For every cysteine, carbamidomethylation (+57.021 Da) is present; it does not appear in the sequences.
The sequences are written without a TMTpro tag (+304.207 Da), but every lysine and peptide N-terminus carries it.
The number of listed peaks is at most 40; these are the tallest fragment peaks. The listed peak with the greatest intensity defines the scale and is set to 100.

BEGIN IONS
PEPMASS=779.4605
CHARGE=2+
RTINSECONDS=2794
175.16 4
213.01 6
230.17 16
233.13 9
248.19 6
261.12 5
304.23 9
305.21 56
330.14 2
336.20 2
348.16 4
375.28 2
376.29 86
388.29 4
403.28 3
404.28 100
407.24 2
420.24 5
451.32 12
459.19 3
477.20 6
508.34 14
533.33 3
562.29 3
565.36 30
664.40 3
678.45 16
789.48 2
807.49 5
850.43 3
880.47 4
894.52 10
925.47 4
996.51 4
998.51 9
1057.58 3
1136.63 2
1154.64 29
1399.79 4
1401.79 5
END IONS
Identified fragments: {"451.32": "y1 +K", "508.34": "y2 +G", "565.36": "y3 +G", "678.45": "y4 +L", "807.49": "y5 +E", "894.52": "y6 +S", "1057.58": "y7 +Y", "1154.64": "y8 +P", "404.28": "b1 +V", "664.40": "b3 +PY", "880.47": "b5 +SE", "789.48": "y5-H2O", "1136.63": "y8-H2O", "376.29": "a1", "233.13": "internal PY-CO", "261.12": "internal PY", "330.14": "internal PYS-H2O", "348.16": "internal PYS", "477.20": "internal PYSE", "305.21": "whole tag"}
Leading candidate: VPYSELGGK
Assignment confidence: almost certain
Formula: C59[13C]14H118N12[15N]4O20 | Calculated monoisotopic mass: 1556.9059 Da | Error: +0.3 ppm | Cleavages seen: 8 of 8 | Protein match: Synaptotagmin-1 (Syt1, P21707) | Protein positions: 214-222 | Organism: Rattus norvegicus | Precursor neutral mass: 1556.906 Da

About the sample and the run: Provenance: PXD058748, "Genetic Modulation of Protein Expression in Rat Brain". Sample species: Rattus norvegicus. Sample details: material: whole brain. Digestion was done with trypsin. Acquired on Orbitrap Fusion with HCD.